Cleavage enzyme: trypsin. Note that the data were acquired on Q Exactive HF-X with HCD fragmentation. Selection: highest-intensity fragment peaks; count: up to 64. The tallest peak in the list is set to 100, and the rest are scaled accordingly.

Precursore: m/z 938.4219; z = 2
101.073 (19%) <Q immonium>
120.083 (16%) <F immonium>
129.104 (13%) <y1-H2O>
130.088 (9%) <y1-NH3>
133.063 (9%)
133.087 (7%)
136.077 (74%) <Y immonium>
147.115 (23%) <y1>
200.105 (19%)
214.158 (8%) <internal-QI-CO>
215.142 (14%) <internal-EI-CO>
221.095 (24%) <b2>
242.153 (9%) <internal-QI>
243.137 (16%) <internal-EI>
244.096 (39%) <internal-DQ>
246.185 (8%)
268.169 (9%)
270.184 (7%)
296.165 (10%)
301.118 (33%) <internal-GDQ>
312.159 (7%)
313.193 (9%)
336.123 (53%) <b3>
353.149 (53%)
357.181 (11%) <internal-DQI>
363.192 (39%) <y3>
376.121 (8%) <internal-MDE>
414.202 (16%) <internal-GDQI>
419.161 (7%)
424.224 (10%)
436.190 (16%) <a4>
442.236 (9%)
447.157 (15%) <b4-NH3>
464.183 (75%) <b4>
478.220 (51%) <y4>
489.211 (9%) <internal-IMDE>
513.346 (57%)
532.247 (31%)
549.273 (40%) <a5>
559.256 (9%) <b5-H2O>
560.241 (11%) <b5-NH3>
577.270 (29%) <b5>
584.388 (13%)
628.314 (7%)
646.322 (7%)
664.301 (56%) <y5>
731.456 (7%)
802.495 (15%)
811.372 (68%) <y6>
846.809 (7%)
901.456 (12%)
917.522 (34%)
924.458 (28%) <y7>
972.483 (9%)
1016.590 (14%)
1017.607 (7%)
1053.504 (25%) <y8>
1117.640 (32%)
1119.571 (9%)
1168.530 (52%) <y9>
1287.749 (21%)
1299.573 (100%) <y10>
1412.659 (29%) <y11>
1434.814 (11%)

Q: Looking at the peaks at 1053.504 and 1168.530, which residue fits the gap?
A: The residue matching the gap of 115.026 is aspartate (D), residue mass 115.027.

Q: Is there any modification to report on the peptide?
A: The answer is no.

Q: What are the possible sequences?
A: {"YGDQIMDEIFWDSEK": 0.99}

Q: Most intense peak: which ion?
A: The ion observed at m/z 1299.573 is y10. It represents the last 10 residues (MDEIFWDSEK), charge 1+.